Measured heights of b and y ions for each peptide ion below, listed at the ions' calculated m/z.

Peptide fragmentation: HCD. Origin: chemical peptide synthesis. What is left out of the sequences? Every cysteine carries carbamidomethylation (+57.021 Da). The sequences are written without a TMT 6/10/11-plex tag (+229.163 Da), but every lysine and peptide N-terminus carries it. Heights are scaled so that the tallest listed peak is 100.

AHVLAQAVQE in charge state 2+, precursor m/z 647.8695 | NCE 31
148.060 3 y1
276.119 18 y2
301.207 2 b1
361.232 8 b5^2
375.187 4 y3
425.261 63 b6^2
438.266 8 b2
446.225 1 y4
460.779 100 b7^2
510.314 10 b8^2
537.335 11 b3
574.343 4 b9^2
650.419 14 b4
721.456 13 b5
849.514 11 b6
920.552 15 b7
1019.620 12 b8

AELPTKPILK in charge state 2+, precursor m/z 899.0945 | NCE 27
301.207 18 b1
376.276 37 y1
430.250 56 b2
489.360 18 y2
528.881 3 y5^2
543.334 100 b3
549.850 14 b6^2
627.931 56 y7^2
640.387 5 b4
654.918 12 b8^2
684.473 41 y8^2
699.497 60 y4
711.460 26 b9^2
741.434 5 b5
748.994 14 y9^2
1056.755 5 y5
1098.692 34 b6
1157.802 5 y6
1254.855 62 y7
1308.829 8 b8
1367.939 12 y8
1421.913 11 b9
1496.982 6 y9

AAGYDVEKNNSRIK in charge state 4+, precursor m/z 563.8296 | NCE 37
301.207 7 b1
366.750 3 y4^2
372.244 4 b2
376.276 22 y1
423.772 2 y5^2
429.266 7 b3
439.950 23 y7^3
480.793 3 y6^2
489.360 16 y2
515.987 100 y9^3
588.653 7 b12^3
592.329 6 b4
627.691 7 y12^3
646.866 7 b8^2
651.370 10 y13^3
659.422 5 y7^2
703.888 4 b9^2
707.356 56 b5
723.943 4 y8^2
760.909 4 b10^2
804.425 3 b11^2
806.425 3 b6
830.991 3 y10^2
935.467 6 b7

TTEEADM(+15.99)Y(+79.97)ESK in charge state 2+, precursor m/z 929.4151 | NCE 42
331.218 65 b1
376.276 64 y1
432.266 34 b2
463.308 83 y2
561.308 67 b3
592.350 38 y3
690.351 73 b4
761.388 30 b5
835.380 28 y4
876.415 100 b6

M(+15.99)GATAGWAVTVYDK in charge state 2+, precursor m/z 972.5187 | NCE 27
376.276 100 y1
377.206 15 b1
434.227 3 b2
491.303 15 y2
505.264 10 b3
606.312 11 b4
654.366 27 y3
677.349 15 b5
734.370 5 b6
753.434 10 y4
854.482 24 y5
920.450 12 b7
953.551 15 y6
991.487 11 b8
1024.588 19 y7
1090.555 10 b9
1191.603 3 b10
1210.667 5 y8
1267.688 12 y9
1290.671 4 b11
1439.773 5 y11
1453.735 2 b12
1567.832 5 y13
1568.762 10 b13

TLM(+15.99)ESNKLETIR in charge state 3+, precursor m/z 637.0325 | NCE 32
175.119 100 y1
331.218 20 b1
389.251 40 y3
595.359 60 y8^2
760.923 40 b9^2
811.447 20 b10^2
867.989 20 b11^2

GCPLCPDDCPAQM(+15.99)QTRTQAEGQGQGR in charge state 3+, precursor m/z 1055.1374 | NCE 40
175.119 25 y1
232.140 11 y2
287.192 33 b1
360.199 4 y3
417.220 13 y4
447.222 100 b2
544.275 15 b3
545.279 7 y5
594.297 11 y11^2
602.300 61 y6
644.821 8 y12^2
657.359 61 b4
708.851 9 y13^2
731.343 16 y7
802.380 21 y8
817.390 89 b5
930.439 19 y9
1010.458 7 y18^2
1029.469 29 b7
1031.486 32 y10
1144.496 59 b8
1304.527 19 b9
1472.617 16 b11